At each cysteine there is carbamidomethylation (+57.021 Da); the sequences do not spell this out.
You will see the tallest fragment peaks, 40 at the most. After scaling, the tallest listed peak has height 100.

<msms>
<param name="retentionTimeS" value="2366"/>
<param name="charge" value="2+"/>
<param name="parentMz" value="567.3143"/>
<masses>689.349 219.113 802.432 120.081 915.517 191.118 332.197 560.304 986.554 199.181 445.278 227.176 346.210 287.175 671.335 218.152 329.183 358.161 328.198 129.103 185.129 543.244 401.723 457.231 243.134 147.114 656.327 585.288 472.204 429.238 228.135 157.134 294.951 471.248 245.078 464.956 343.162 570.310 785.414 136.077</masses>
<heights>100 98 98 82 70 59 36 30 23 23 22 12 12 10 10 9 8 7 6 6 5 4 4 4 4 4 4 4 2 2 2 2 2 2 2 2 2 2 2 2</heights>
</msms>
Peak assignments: 147.11 = y1 +K, 218.15 = y2 +A, 346.21 = y3 +Q, 560.30 = y5 +DV, 802.43 = y7 +LE, 401.72 = y7++, 915.52 = y8 +L, 986.55 = y9 +A, 219.11 = b2 +FA, 332.20 = b3 +L, 445.28 = b4 +L, 689.35 = b6 +ED, 129.10 = y1-H2O, 328.20 = y3-H2O, 329.18 = y3-NH3, 785.41 = y7-NH3, 671.34 = b6-H2O, 191.12 = a2, 157.13 = internal-AL-CO, 185.13 = internal-AL, 199.18 = internal-LL-CO, 227.18 = internal-LL, 228.14 = internal-VQ, 243.13 = internal-LE, 245.08 = internal-ED, 343.16 = internal-DVQ, 358.16 = internal-LED, 457.23 = internal-LEDV, 471.25 = internal-LLED, 472.20 = internal-EDVQ, 120.08 = imm(F)
Candidate: FALLEDVQAK
Confidence in the match: 99%
Calculated monoisotopic mass: 1132.6128 Da | Intensity explained: 96% | Protein match: Serpin B4 (SERPINB4, P48594) | Taxon: Homo sapiens | Stretches of unproven order: none

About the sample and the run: This sample is of Homo sapiens origin. These are HCD spectra.